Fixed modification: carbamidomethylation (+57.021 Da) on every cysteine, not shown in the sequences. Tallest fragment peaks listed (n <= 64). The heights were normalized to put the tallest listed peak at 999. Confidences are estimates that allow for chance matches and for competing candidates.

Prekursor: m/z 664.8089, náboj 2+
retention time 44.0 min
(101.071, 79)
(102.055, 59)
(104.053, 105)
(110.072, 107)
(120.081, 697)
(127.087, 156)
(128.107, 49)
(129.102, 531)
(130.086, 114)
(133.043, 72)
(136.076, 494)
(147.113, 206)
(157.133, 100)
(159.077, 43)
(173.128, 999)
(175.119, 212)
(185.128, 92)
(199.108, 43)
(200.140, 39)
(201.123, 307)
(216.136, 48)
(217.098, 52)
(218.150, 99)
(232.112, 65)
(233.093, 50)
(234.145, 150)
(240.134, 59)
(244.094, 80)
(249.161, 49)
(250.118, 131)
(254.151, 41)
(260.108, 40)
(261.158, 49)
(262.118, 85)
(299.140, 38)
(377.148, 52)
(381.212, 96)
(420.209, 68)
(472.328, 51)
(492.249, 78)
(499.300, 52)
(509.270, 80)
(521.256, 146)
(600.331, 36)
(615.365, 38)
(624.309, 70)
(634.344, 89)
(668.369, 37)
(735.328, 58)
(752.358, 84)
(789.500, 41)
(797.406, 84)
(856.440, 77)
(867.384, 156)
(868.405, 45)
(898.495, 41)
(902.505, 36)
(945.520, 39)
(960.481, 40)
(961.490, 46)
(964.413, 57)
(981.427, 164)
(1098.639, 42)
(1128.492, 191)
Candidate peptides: {"SIFNDQDQYAK": "99%"}
Modifications: none; Calculated monoisotopic mass: 1327.6044 Da; Precursor error: -0.9 ppm; Explained intensity: 62%; Backbone bonds with an ion: 8 of 10; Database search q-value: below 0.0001; Neutral mass: 1327.603 Da; Stretches of unproven order: S1-I2, Q6-D7
Annotation: 147.113 (y1+), 218.150 (y2+), 381.212 (y3+), 509.270 (y4+), 752.358 (y6+), 867.384 (y7+), 981.427 (y8+), 1128.492 (y9+), 201.123 (b2+), 129.102 (y1-H2O+), 130.086 (y1-NH3+), 200.140 (y2-H2O+), 492.249 (y4-NH3+), 735.328 (y6-NH3+), 173.128 (a2+), 244.094 (int DQ), 261.158 (int IF), 262.118 (int FN), 377.148 (int FND), 101.071 (imm(Q)), 120.081 (imm(F)), 136.076 (imm(Y))

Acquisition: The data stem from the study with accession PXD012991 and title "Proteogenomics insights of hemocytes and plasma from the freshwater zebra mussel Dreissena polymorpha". The origin of the sample is Dreissena polymorpha. Protein cleavage by trypsin. Instrument used: Q Exactive.